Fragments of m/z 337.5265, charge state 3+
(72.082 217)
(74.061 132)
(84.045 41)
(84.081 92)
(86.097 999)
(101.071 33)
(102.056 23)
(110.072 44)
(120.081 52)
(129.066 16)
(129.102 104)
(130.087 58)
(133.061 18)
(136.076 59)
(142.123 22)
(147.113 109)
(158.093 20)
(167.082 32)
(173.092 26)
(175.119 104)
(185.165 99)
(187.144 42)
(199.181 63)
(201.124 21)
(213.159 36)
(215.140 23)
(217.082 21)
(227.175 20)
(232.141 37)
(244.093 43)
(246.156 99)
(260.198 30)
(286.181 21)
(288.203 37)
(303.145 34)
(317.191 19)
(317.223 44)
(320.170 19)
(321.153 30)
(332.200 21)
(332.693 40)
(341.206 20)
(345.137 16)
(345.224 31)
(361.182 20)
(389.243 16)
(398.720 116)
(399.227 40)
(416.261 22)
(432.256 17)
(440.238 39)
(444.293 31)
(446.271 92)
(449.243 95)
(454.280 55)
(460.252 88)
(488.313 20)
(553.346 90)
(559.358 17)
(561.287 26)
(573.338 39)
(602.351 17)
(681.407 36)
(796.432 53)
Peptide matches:
1. ITN(+0.98)QVHGLK (98%)
PTMs: deamidation on N3
Error: +2.0 ppm
Intensity explained: 64%
Bonds covered: 8 of 8
Neutral mass: 1009.558 Da
Explained peaks: immonium V (72.082) | y1++ (74.061) | immonium Q-NH3 (84.045) | immonium K-NH3 (84.081) | immonium L/I (86.097) | immonium Q (101.071) | immonium H (110.072) | y1-H2O (129.102) | y1-NH3 (130.087) | y1 (147.113) | a2 (187.144) | b2 (215.140) | internal TN(+0.98) (217.082) | internal N(+0.98)Q (244.093) | y2 (260.198) | y3 (317.223) | y6-NH3++ (332.693) | y6++ (341.206) | y7++ (398.720) | y8-H2O++ (440.238) | y8++ (449.243) | y4 (454.280) | y5 (553.346) | y6 (681.407) | y7 (796.432)

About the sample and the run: Taxonomy: Homo sapiens. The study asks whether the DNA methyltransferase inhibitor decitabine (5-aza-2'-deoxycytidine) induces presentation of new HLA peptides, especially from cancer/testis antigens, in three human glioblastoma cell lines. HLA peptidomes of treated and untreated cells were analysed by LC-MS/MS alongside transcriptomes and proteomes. Sample details: material: glioblastoma cell line cells. The method of fragmentation was HCD.